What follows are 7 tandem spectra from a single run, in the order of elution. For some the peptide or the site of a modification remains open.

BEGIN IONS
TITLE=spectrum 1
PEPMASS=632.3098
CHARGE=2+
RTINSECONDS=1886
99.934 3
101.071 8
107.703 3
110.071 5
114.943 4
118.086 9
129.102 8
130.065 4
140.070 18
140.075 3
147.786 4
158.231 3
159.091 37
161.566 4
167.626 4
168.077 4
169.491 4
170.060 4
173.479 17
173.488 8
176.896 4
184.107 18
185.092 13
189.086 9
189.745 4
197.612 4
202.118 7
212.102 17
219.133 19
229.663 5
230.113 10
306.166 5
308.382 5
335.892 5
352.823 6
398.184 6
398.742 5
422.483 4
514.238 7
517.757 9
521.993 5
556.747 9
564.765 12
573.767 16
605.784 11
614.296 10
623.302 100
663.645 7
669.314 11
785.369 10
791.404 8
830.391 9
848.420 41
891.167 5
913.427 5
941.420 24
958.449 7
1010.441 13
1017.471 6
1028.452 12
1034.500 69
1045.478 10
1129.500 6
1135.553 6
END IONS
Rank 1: QTWGGRGSQSTV
Reliability: 98%
Mods: none; Formula: C52H82N18O19; Calculated mass: 1262.6004 Da; Error: +3.7 ppm; Bonds covered: 8 of 11; Precursor neutral mass: 1262.605 Da; Order not fixed by the main ion series: G5-S8
Fragment ions:
| m/z | ion |
|---|---|
| 118.086 | y(1) |
| 219.133 | y(2) |
| 306.166 | y(3) |
| 791.404 | y(8) |
| 848.420 | y(9) |
| 1034.500 | y(10) |
| 517.757 | y(10)(2+) |
| 1135.553 | y(11) |
| 230.113 | b(2) |
| 830.391 | b(8) |
| 958.449 | b(9) |
| 1045.478 | b(10) |
| 573.767 | b(11)(2+) |
| 1017.471 | y(10)-NH3 |
| 212.102 | b(2)-H2O |
| 398.184 | b(3)-H2O |
| 669.314 | b(6)-NH3 |
| 941.420 | b(9)-NH3 |
| 1028.452 | b(10)-NH3 |
| 514.238 | b(10)-H2O(2+) |
| 1129.500 | b(11)-NH3 |
| 564.765 | b(11)-H2O(2+) |
| 101.071 | a(1) |
| 202.118 | a(2) |
| 623.302 | parent-H2O(2+) |
| 189.086 | int(ST) |
| 159.091 | imm. W |

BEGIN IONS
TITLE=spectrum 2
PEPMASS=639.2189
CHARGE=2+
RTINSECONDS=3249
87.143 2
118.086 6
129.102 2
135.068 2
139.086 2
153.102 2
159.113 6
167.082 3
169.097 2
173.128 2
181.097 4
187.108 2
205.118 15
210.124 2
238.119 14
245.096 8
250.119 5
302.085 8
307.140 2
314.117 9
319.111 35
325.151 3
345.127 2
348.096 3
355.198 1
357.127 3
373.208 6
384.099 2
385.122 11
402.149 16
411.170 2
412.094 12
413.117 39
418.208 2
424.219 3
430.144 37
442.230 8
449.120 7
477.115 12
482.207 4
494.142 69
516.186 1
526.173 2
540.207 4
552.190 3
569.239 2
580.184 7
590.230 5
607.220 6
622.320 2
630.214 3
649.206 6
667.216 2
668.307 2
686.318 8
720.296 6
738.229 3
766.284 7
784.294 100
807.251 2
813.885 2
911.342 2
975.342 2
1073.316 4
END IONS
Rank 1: none found
Precursor neutral mass: 1276.423 Da

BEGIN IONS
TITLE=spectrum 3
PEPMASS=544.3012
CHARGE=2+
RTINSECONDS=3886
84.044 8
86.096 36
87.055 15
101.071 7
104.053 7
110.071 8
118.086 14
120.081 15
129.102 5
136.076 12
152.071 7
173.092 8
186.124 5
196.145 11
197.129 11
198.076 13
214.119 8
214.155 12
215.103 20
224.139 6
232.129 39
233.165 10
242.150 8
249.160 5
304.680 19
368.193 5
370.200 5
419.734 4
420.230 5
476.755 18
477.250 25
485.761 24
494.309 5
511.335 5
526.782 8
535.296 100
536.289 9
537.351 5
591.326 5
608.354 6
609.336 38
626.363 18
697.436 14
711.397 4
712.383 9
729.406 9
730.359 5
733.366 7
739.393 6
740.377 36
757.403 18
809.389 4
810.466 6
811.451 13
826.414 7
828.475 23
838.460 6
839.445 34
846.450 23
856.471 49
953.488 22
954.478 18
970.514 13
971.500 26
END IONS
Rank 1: QLIRDMVNV
Reliability: 99%
Mods: none; Formula: C46H82N14O14S; Calculated mass: 1086.5856 Da; Error: +2.1 ppm; Bonds covered: 7 of 8; Precursor neutral mass: 1086.588 Da; Order not fixed by the main ion series: Q1-L2
Fragment ions:
| m/z | ion |
|---|---|
| 118.086 | y(1) |
| 232.129 | y(2) |
| 733.366 | y(6) |
| 846.450 | y(7) |
| 242.150 | b(2) |
| 511.335 | b(4) |
| 626.363 | b(5) |
| 757.403 | b(6) |
| 856.471 | b(7) |
| 970.514 | b(8) |
| 485.761 | b(8)(2+) |
| 214.119 | y(2)-H2O |
| 215.103 | y(2)-NH3 |
| 224.139 | b(2)-H2O |
| 494.309 | b(4)-NH3 |
| 608.354 | b(5)-H2O |
| 609.336 | b(5)-NH3 |
| 304.680 | b(5)-H2O(2+) |
| 739.393 | b(6)-H2O |
| 740.377 | b(6)-NH3 |
| 370.200 | b(6)-H2O(2+) |
| 838.460 | b(7)-H2O |
| 839.445 | b(7)-NH3 |
| 419.734 | b(7)-H2O(2+) |
| 420.230 | b(7)-NH3(2+) |
| 953.488 | b(8)-NH3 |
| 476.755 | b(8)-H2O(2+) |
| 477.250 | b(8)-NH3(2+) |
| 101.071 | a(1) |
| 214.155 | a(2) |
| 729.406 | a(6) |
| 828.475 | a(7) |
| 535.296 | parent-H2O(2+) |
| 84.044 | imm. Q-NH3 |
| 86.096 | imm. L/I |
| 87.055 | imm. N |
| 104.053 | imm. M |

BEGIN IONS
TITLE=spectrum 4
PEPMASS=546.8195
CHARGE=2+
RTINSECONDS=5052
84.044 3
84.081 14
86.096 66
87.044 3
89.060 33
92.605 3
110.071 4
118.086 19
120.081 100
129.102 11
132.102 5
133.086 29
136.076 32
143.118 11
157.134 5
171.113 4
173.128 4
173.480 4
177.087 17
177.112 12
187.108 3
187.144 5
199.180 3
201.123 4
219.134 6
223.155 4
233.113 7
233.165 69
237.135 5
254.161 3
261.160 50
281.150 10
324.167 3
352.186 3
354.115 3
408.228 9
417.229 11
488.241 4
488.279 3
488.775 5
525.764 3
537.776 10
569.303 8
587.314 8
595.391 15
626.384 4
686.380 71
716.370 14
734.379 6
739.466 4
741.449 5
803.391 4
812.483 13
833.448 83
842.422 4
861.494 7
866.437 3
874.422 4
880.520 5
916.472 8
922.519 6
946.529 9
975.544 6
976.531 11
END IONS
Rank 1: GLSEKLLAYV
Reliability: 45%
Precursor neutral mass: 1091.624 Da
Fragment ions:
| m/z | ion |
|---|---|
| 118.086 | y(1) |
| 281.150 | y(2) |
| 352.186 | y(3) |
| 922.519 | y(8) |
| 171.113 | b(2) |
| 741.449 | b(7) |
| 812.483 | b(8) |
| 975.544 | b(9) |
| 488.279 | b(9)(2+) |
| 143.118 | a(2) |
| 84.044 | imm. E-H2O |
| 84.081 | imm. K-NH3 |
| 86.096 | imm. L/I |
| 136.076 | imm. Y |
Likely also present: FLFPRSIDV, 2+, precursor 547.31. Ions: y(2) 233.113, b(2) 261.160, b(3) 408.228, y(6) 686.380, y(7) 833.448, b(7) 861.494, y(8) 946.529

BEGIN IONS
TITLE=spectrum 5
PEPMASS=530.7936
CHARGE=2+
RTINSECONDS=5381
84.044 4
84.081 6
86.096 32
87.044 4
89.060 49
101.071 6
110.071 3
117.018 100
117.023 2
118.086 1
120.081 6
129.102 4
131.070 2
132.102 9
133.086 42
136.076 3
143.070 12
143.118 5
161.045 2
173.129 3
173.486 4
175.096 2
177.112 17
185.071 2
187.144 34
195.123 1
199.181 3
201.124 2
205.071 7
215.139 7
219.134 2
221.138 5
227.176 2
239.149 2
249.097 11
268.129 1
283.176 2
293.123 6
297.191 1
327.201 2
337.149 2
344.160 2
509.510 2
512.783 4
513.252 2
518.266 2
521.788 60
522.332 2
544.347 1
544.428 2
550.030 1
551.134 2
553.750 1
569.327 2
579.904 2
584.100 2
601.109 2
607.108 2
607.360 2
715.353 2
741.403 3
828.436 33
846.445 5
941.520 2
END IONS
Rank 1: no confident match
Precursor neutral mass: 1059.573 Da

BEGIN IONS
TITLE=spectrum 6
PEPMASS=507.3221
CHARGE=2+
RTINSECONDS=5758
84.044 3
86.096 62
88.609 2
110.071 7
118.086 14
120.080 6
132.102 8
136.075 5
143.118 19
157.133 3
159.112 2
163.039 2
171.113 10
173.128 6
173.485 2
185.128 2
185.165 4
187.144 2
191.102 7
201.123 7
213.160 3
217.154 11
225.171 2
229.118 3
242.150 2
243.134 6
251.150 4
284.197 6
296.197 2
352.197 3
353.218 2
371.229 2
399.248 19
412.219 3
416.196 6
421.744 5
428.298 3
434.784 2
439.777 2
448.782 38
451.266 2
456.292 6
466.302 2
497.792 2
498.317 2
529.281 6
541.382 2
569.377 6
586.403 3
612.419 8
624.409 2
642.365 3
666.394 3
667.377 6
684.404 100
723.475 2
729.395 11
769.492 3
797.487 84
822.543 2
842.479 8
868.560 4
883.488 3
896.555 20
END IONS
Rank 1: RLSVLDLVV
Reliability: 90%
Mods: none; Formula: C46H84N12O13; Calculated mass: 1012.6281 Da; Error: +1.5 ppm; Bonds covered: 5 of 8; Precursor neutral mass: 1012.630 Da; Order not fixed by the main ion series: R1-V4
Fragment ions:
| m/z | ion |
|---|---|
| 118.086 | y(1) |
| 217.154 | y(2) |
| 456.292 | b(4) |
| 569.377 | b(5) |
| 684.404 | b(6) |
| 797.487 | b(7) |
| 399.248 | b(7)(2+) |
| 896.555 | b(8) |
| 448.782 | b(8)(2+) |
| 666.394 | b(6)-H2O |
| 667.377 | b(6)-NH3 |
| 439.777 | b(8)-H2O(2+) |
| 428.298 | a(4) |
| 541.382 | a(5) |
| 769.492 | a(7) |
| 868.560 | a(8) |
| 498.317 | parent-H2O(2+) |
| 173.128 | int(LS-CO) |
| 185.165 | int(VL-CO) |
| 201.123 | int(LS) |
| 213.160 | int(VL) |
| 229.118 | int(LD) |
| 86.096 | imm. L/I |

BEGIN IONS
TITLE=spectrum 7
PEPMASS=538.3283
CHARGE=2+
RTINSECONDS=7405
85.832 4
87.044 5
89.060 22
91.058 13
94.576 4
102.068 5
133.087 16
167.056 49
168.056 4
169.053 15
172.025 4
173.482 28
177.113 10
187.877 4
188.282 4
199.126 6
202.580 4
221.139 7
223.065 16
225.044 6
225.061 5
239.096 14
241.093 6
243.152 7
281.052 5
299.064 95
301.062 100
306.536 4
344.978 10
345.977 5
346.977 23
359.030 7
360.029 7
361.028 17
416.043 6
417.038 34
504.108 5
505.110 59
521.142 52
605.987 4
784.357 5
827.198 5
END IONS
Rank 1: unidentified
Precursor neutral mass: 1074.642 Da

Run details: In terms of species, the sample is from Homo sapiens. Protease: none. MS2 spectra: HCD, acquired on Orbitrap Fusion.